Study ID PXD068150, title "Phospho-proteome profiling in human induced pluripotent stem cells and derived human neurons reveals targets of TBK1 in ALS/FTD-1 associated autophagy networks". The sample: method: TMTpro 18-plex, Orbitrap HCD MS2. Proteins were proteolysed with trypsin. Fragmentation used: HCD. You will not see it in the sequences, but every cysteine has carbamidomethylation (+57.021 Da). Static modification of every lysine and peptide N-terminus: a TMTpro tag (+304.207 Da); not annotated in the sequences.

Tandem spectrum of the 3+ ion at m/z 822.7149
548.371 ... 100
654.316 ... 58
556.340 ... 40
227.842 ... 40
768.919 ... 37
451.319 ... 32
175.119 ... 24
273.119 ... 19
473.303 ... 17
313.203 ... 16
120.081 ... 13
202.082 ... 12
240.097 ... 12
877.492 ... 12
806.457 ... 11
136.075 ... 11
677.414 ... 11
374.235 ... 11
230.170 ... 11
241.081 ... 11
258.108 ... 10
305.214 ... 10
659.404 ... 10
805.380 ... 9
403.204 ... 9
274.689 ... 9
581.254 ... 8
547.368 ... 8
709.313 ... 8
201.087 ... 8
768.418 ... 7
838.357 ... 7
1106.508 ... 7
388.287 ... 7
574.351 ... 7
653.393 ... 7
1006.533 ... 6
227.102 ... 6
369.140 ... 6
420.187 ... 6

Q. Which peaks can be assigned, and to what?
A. 201.087 (EA internal), 227.102 (PE internal), 240.097 (EQ-H2O internal), 258.108 (EQ internal), 274.689 (y2 2+), 305.214 (whole tag), 451.319 (y1), 473.303 (b2-H3PO4), 548.371 (y2), 581.254 (PPEEQ internal), 654.316 (b3-H3PO4), 659.404 (y3-H2O), 677.414 (y3), 709.313 (PPEEQQ internal), 806.457 (y4), 877.492 (y5), 1006.533 (y6), 1106.508 (b7-H3PO4)

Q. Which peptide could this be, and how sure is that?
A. S(+79.97)VT(+79.97)PPEEQQEAEEPK
Conf.: firm

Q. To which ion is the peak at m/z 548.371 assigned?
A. What appears at m/z 548.371 is y2, namely the last 2 residues (PK), charge 1+.